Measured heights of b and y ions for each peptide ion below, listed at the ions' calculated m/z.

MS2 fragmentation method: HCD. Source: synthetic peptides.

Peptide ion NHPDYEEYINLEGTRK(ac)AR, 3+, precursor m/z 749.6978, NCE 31
    [175.1190, 2] = y(1)
    [252.1091, 39] = b(2)
    [681.8781, 4] = y(11)^2
    [746.3994, 5] = y(12)^2
    [810.9207, 3] = y(13)^2
    [892.4523, 20] = y(14)^2
    [949.9658, 8] = y(15)^2
    [998.4922, 100] = y(16)^2

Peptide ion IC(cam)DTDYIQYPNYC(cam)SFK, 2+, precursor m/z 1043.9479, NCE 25
    [147.1128, 3] = y(1)
    [274.1220, 16] = b(2)
    [294.1812, 2] = y(2)
    [381.2133, 8] = y(3)
    [389.1489, 8] = b(3)
    [490.1966, 6] = b(4)
    [541.2439, 12] = y(4)
    [605.2236, 11] = b(5)
    [704.3073, 3] = y(5)
    [768.2869, 30] = b(6)
    [818.3502, 3] = y(6)
    [881.3710, 14] = b(7)
    [915.4029, 100] = y(7)
    [1009.4295, 16] = b(8)
    [1078.4662, 50] = y(8)
    [1172.4928, 13] = b(9)
    [1206.5248, 40] = y(9)
    [1319.6089, 22] = y(10)
    [1482.6722, 11] = y(11)
    [1597.6991, 7] = y(12)
    [1698.7468, 2] = y(13)
    [1813.7738, 5] = y(14)

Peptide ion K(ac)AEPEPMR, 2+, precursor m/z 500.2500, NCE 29
    [175.1190, 7] = y(1)
    [242.1499, 42] = b(2)
    [315.1574, 2] = y(5)^2
    [371.1925, 40] = b(3)
    [403.2122, 23] = y(3)
    [468.2453, 3] = b(4)
    [532.2548, 2] = y(4)
    [597.2878, 2] = b(5)
    [629.3076, 100] = y(5)
    [758.3502, 49] = y(6)
    [829.3873, 25] = y(7)

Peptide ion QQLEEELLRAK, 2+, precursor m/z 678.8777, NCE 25
    [147.1128, 30] = y(1)
    [218.1499, 17] = y(2)
    [257.1244, 56] = b(2)
    [370.2085, 23] = b(3)
    [374.2510, 39] = y(3)
    [487.3351, 22] = y(4)
    [494.2771, 17] = y(8)^2
    [550.8192, 30] = y(9)^2
    [570.3064, 8] = b(9)^2
    [600.4191, 37] = y(5)
    [605.8250, 29] = b(10)^2
    [614.8484, 13] = y(10)^2
    [729.4617, 42] = y(6)
    [858.5043, 53] = y(7)
    [870.4203, 8] = b(7)
    [987.5469, 52] = y(8)
    [1100.6310, 100] = y(9)
    [1210.6426, 12] = b(10)
    [1228.6896, 13] = y(10)

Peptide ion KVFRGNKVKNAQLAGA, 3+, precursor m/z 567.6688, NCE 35
    [147.0764, 100] = y(2)
    [218.1135, 28] = y(3)
    [228.1707, 3] = b(2)
    [331.1976, 4] = y(4)
    [415.7534, 6] = b(7)^2
    [465.2876, 7] = b(8)^2
    [500.3009, 4] = y(10)^2
    [529.3351, 4] = b(9)^2
    [531.3401, 3] = b(4)
    [586.3566, 3] = b(10)^2
    [621.8751, 17] = b(11)^2
    [663.8837, 2] = y(13)^2
    [685.9044, 50] = b(12)^2
    [702.4045, 6] = b(6)
    [737.4178, 7] = y(14)^2
    [742.4464, 58] = b(13)^2
    [772.4312, 3] = y(8)
    [777.9650, 55] = b(14)^2
    [786.9521, 7] = y(15)^2
    [806.4757, 11] = b(15)^2
    [830.4995, 4] = b(7)
    [929.5679, 6] = b(8)
    [1057.6630, 2] = b(9)

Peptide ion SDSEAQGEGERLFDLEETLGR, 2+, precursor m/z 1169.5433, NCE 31
    [175.1190, 22] = y(1)
    [446.2722, 22] = y(4)
    [575.3148, 33] = y(5)
    [767.8966, 22] = y(13)^2
    [817.4414, 100] = y(7)
    [1068.5138, 22] = y(19)^2
    [1521.6453, 22] = b(14)

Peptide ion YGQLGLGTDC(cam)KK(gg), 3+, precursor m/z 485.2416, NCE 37
    [131.0815, 21] = y(1)^2
    [221.0921, 71] = b(2)
    [261.1557, 47] = y(1)
    [332.6578, 6] = y(4)^2
    [349.1506, 100] = b(3)
    [383.1816, 20] = y(5)^2
    [389.2507, 70] = y(2)
    [462.2347, 11] = b(4)
    [468.2344, 8] = y(7)^2
    [519.2562, 24] = b(5)
    [549.2814, 82] = y(3)
    [664.3083, 60] = y(4)
    [765.3560, 81] = y(5)
    [822.3774, 86] = y(6)
    [935.4615, 34] = y(7)
    [992.4830, 35] = y(8)
    [1105.5670, 7] = y(9)

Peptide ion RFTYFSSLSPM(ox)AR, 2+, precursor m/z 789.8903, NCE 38
    [175.1190, 100] = y(1)
    [246.1561, 36] = y(2)
    [405.2245, 8] = b(3)
    [568.2878, 12] = b(4)
    [715.3562, 12] = b(5)
    [802.3882, 12] = b(6)
    [889.4203, 28] = b(7)
    [1002.5043, 24] = b(8)
    [1089.5364, 60] = b(9)

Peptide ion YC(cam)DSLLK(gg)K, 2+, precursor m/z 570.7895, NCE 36
    [147.1128, 17] = y(1)
    [324.1013, 25] = b(2)
    [389.2507, 100] = y(2)
    [439.1282, 10] = b(3)
    [489.2579, 6] = y(7)^2
    [502.3347, 50] = y(3)
    [526.1602, 4] = b(4)
    [615.4188, 17] = y(4)
    [702.4509, 39] = y(5)
    [817.4778, 72] = y(6)
    [977.5084, 40] = y(7)

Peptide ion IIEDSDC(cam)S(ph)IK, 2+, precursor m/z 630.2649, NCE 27
    [147.1128, 6] = y(1)
    [227.1754, 63] = b(2)
    [260.1969, 3] = y(2)
    [356.2180, 7] = b(3)
    [427.1952, 4] = y(3)
    [452.6595, 1] = y(7)^2
    [471.2449, 3] = b(4)
    [517.1808, 2] = y(8)^2
    [573.7228, 11] = y(9)^2
    [587.2259, 8] = y(4)
    [702.2528, 5] = y(5)
    [789.2849, 24] = y(6)
    [904.3118, 40] = y(7)
    [1033.3544, 100] = y(8)
    [1146.4385, 24] = y(9)

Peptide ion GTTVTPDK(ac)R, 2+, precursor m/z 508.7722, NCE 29
    [159.0764, 4] = b(2)
    [175.1190, 3] = y(1)
    [260.1241, 7] = b(3)
    [329.6796, 9] = y(5)^2
    [345.2245, 14] = y(2)
    [359.1925, 5] = b(4)
    [460.2514, 10] = y(3)
    [557.3042, 100] = y(4)
    [658.3519, 91] = y(5)
    [757.4203, 19] = y(6)
    [858.4680, 7] = y(7)

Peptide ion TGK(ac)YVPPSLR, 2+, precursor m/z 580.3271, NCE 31
    [175.1190, 3] = y(1)
    [329.1819, 42] = b(3)
    [472.2878, 4] = y(4)
    [492.2453, 13] = b(4)
    [501.2926, 2] = y(8)^2
    [569.3406, 100] = y(5)
    [591.3137, 6] = b(5)
    [668.4090, 29] = y(6)
    [831.4723, 47] = y(7)
    [1001.5778, 2] = y(8)

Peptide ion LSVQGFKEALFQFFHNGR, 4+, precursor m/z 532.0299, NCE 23
    [201.1234, 17] = b(2)
    [346.1833, 1] = y(3)
    [389.1932, 2] = y(6)^2
    [428.2504, 2] = b(4)
    [445.2425, 2] = b(8)^2
    [453.2225, 3] = y(7)^2
    [480.7611, 3] = b(9)^2
    [483.2422, 3] = y(4)
    [498.5931, 2] = y(12)^3
    [526.7567, 13] = y(8)^2
    [537.3031, 1] = b(10)^2
    [547.6159, 1] = y(13)^3
    [566.6231, 13] = y(14)^3
    [583.2987, 7] = y(9)^2
    [609.3093, 20] = y(15)^3
    [618.8173, 4] = y(10)^2
    [630.3107, 3] = y(5)
    [632.3402, 1] = b(6)
    [642.3321, 67] = y(16)^3
    [671.3428, 100] = y(17)^3
    [674.8666, 1] = b(12)^2
    [683.3386, 5] = y(11)^2
    [747.3860, 1] = y(12)^2
    [777.3791, 2] = y(6)
    [849.4310, 3] = y(14)^2
    [905.4377, 2] = y(7)
    [960.5149, 2] = b(9)

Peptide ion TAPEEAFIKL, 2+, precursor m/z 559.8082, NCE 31
    [132.1019, 3] = y(1)
    [173.0921, 18] = b(2)
    [260.1969, 23] = y(2)
    [373.2809, 4] = y(3)
    [473.7658, 100] = y(8)^2
    [509.2844, 2] = y(9)^2
    [520.3494, 3] = y(4)
    [591.3865, 6] = y(5)
    [720.4291, 14] = y(6)
    [849.4716, 15] = y(7)
    [946.5244, 37] = y(8)